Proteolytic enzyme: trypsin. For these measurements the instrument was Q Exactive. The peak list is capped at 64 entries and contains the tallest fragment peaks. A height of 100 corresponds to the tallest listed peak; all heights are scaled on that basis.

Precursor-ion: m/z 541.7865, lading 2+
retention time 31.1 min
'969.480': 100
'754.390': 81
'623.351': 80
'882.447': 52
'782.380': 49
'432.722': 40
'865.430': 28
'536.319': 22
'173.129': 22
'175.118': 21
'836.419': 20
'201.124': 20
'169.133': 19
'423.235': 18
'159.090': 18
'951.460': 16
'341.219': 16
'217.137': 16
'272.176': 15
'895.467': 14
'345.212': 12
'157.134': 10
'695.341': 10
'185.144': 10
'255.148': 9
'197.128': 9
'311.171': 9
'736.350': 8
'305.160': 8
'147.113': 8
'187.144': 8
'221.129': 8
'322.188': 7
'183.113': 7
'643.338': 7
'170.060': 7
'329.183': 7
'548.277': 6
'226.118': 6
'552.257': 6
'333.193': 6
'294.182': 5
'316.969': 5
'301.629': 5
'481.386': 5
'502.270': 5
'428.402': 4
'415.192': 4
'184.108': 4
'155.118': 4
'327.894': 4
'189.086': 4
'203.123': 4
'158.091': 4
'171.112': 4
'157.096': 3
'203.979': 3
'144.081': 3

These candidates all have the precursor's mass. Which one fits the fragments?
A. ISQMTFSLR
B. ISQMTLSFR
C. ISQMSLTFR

Option C.

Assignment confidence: high
Labelled peaks: 969.480 -> y8, 754.390 -> y6, 623.351 -> y5, 882.447 -> y7, 432.722 -> y7-H2O++, 865.430 -> y7-NH3, 536.319 -> y4, 173.129 -> a2, 175.118 -> y1, 201.124 -> b2, 423.235 -> y3, 311.171 -> b3-H2O, 305.160 -> y2-NH3, 322.188 -> y2, 183.113 -> b2-H2O, 329.183 -> b3, 158.091 -> y1-NH3